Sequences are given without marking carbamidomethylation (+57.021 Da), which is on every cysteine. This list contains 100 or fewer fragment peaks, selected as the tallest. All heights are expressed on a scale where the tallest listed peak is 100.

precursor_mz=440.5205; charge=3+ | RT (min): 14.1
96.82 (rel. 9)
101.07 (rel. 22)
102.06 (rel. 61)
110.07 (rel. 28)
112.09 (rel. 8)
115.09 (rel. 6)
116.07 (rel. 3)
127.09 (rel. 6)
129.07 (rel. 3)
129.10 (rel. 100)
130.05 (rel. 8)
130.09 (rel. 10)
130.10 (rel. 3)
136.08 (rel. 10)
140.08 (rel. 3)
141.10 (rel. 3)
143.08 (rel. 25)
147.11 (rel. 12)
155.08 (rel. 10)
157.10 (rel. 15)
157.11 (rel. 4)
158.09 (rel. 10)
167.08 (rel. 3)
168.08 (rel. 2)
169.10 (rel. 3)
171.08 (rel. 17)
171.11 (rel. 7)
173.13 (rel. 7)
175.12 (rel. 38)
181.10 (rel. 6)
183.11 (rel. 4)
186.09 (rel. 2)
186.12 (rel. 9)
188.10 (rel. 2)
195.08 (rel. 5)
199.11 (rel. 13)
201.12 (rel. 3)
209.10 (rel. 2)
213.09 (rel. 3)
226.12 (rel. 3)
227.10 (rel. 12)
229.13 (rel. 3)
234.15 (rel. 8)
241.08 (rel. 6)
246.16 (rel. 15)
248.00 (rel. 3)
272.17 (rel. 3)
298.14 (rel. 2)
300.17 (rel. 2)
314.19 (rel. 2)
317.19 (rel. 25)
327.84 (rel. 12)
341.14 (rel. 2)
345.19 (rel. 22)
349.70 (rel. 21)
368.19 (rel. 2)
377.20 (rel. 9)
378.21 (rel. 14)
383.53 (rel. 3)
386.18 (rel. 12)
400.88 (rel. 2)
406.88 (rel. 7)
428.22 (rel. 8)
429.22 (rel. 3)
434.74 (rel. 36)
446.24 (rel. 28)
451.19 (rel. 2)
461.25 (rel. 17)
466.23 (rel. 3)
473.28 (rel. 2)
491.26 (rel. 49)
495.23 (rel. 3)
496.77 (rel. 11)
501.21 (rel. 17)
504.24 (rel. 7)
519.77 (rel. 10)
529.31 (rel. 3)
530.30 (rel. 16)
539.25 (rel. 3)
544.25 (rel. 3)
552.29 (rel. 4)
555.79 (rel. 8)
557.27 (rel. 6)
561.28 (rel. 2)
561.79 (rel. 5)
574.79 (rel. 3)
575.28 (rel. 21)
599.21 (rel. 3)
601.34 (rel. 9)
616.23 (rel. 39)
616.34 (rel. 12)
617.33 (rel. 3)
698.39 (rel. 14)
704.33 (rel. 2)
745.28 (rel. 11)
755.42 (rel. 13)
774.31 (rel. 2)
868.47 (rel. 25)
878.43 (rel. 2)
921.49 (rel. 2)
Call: RNDDDEEEAAR [0.99]
PTMs: none
Error: +0.8 ppm
Cleavages seen: 8 of 10
From protein: Caldesmon (CALD1, Q05682)
Residues: 29-39
Taxon: Homo sapiens
Order not fixed by the main ion series: R1-D3
Ions assigned:
y1 +R: 175.12
y2 +A: 246.16
y3 +A: 317.19
y4 +E: 446.24
y5 +E: 575.28
y6 +E: 704.33
b3 +RND: 386.18
b4 +D: 501.21
b5 +D: 616.23
b6 +E: 745.28
y1-H2O: 157.11
y1-NH3: 158.09
y2-NH3: 229.13
y3-NH3: 300.17
y4-H2O: 428.22
y5-H2O: 557.27
b5-NH3: 599.21
Imm-E: 102.06
Imm-R-NH3: 112.09

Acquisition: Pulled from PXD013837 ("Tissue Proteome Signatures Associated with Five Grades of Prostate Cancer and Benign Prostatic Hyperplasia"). The sample under study is from Homo sapiens. Sample details: material: prostate tissue; clinical group: benign prostatic hyperplasia. For digestion, trypsin was used. These are HCD spectra acquired on Q Exactive.